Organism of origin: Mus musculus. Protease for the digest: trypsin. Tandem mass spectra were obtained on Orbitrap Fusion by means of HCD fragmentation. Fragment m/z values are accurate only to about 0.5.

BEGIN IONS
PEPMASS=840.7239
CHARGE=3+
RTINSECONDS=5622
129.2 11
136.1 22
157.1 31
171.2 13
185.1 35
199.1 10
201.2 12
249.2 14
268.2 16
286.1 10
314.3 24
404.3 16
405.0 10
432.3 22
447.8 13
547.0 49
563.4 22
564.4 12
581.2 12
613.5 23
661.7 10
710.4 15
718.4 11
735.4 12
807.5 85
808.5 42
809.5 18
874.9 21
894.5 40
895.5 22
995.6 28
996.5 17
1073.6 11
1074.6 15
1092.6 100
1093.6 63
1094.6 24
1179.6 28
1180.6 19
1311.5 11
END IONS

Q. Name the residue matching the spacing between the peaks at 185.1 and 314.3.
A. Gap: 129.2 | Match: glutamate (E) | Residue mass: 129.0

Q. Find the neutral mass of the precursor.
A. It comes to 2519.150 Da, via (m/z − 1.00728) × 3.

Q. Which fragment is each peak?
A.
y4: 432.3
y5 +M: 563.4
y6 +F: 710.4
y7 +P: 807.5
y7^2: 404.3
y8 +S: 894.5
y8^2: 447.8
y10 +PT: 1092.6
y10^2: 547.0
y11 +S: 1179.6
b2 +AL: 185.1
b3 +E: 314.3
b7: 735.4
b20^2: 1073.6
y10-H2O: 1074.6
b7-NH3: 718.4
a3: 286.1
a2 or y1-H2O: 157.1
y9 or b9: 995.6
immonium Y: 136.1
y7 iso1: 808.5
y8 iso1: 895.5
y10 iso1: 1093.6
y11 iso1: 1180.6

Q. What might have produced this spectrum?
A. ALEYSNGIFDCQSPTSPFMGSLR
Est. probability: 99%
Competing matches: nothing close

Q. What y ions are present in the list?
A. y4, y5, y6, y7, y8, y10 and y11.